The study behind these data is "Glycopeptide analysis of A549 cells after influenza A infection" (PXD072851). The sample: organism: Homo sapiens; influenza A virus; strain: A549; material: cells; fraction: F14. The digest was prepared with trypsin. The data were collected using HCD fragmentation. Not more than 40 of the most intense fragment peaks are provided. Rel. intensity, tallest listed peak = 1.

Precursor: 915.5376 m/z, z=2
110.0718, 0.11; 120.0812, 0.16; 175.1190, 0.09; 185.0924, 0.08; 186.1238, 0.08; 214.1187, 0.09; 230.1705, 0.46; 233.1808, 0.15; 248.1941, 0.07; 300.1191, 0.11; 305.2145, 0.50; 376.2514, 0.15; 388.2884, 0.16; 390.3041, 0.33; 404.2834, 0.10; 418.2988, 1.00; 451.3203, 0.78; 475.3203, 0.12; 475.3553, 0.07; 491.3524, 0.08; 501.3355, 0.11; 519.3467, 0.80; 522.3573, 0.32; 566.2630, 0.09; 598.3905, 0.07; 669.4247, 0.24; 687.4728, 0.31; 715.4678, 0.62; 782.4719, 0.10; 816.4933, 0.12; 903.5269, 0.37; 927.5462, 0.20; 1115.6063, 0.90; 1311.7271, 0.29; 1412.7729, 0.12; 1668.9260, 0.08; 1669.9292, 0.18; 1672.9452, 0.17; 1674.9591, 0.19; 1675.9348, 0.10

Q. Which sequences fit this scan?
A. [TMTpro]-LTPVPDSFFAK[TMTpro]
Probability correct: 0.99

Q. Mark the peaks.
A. y1+ +K[TMTpro] = 451.3203; y2+ +A = 522.3573; y3+ +F = 669.4247; y4+ +F = 816.4933; y5+ +S = 903.5269; y7+ +PD = 1115.6063; y9+ +PV = 1311.7271; y10+ +T = 1412.7729; b1+ +[TMTpro]-L = 418.2988; b2+ +T = 519.3467; b4+ +PV = 715.4678; b6+ +PD = 927.5462; b2-H2O+ = 501.3355; b3-H2O+ = 598.3905; a1+ = 390.3041; a2+ = 491.3524; a4+ = 687.4728; PDS internal = 300.1191; imm F = 120.0812; tag ion = 305.2145